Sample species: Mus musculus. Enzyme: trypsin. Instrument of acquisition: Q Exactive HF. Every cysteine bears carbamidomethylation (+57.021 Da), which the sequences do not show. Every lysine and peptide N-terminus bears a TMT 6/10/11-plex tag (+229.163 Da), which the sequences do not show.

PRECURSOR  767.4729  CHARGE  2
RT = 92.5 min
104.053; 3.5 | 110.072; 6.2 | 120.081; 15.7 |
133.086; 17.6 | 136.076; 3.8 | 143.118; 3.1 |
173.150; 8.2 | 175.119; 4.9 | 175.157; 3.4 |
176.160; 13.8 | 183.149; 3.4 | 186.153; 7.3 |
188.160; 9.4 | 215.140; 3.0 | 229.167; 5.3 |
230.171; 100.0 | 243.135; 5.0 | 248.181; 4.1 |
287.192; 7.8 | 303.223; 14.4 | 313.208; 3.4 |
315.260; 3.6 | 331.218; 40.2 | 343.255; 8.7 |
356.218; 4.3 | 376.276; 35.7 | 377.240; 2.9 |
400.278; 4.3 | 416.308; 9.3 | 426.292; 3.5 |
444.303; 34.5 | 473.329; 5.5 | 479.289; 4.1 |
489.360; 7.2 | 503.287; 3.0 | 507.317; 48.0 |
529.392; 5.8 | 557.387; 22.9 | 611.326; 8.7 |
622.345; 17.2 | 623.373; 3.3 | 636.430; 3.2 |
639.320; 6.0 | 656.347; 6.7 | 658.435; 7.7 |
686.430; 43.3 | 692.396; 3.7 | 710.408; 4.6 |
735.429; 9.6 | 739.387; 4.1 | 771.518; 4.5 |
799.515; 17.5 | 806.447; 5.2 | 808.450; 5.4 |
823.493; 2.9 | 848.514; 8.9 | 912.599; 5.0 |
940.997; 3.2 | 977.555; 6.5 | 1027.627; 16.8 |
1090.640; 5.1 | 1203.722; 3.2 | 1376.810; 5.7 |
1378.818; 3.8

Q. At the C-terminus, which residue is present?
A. Lysine (K)

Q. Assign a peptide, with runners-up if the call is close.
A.
* TLLELLDMK - very high, 99%

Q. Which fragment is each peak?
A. whole tag (230.171), y2 (507.317), b4 (686.430), b1 (331.218), y1 (376.276), b2 (444.303), b3 (557.387), b5 (799.515), y3 (622.345), b7 (1027.627), a1 (303.223), y4 (735.429), a2 (416.308), y5 (848.514), a4 (658.435), y6 (977.555), a3 (529.392), y7 (1090.640), internal-LE (243.135), b6 (912.599), a5 (771.518), internal-LLE (356.218), b2-H2O (426.292), imm. M (104.053), y8 (1203.722), internal-LE-CO (215.140)